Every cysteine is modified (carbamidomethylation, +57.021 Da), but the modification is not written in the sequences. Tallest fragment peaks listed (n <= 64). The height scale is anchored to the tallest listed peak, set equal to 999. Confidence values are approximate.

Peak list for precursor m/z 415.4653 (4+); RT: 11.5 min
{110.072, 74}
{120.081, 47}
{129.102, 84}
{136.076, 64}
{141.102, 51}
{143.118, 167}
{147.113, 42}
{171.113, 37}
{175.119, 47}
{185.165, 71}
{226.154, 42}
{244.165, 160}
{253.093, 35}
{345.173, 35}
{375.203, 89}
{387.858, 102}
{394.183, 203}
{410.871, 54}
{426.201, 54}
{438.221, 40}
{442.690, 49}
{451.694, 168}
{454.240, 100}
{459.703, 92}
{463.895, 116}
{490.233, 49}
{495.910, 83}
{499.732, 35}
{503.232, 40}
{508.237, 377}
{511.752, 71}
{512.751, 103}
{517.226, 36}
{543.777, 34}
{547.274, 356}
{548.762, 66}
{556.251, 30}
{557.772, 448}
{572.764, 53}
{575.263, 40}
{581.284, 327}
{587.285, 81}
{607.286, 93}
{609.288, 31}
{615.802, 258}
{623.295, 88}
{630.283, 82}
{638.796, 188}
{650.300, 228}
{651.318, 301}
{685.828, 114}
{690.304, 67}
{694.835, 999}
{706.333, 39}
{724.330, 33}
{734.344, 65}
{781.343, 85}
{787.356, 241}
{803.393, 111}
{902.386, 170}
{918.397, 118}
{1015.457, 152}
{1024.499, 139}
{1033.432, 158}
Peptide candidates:
1) GLVLDHGSRHPDMPK 99%
Mass error: -2.3 ppm | Intensity explained: 26% | Bond coverage: 10 of 14 | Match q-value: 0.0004
What each peak is:
ion	m/z
y1	147.113
y2	244.165
y3	375.203
y4	490.233
y5	587.285
y9	1024.499
y9(2+)	512.751
y10(2+)	581.284
y10(3+)	387.858
y11(2+)	638.796
y11(3+)	426.201
y12(3+)	463.895
b2	171.113
y1-H2O	129.102
y2-H2O	226.154
y6-H2O	706.333
y10-NH3(2+)	572.764
y11-NH3(2+)	630.283
a2	143.118
int. HGSR	438.221
imm. H	110.072

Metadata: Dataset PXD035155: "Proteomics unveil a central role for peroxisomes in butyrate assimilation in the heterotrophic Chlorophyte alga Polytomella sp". The sample comes from Polytomella sp. SAG 198.80. Sample conditions: strain: SAG 198.80; material: cells; medium: HAP medium with acetate (1 gC/L); time: exponential growth phase. The protein sample was treated with trypsin for digestion. Spectra from Q Exactive HF.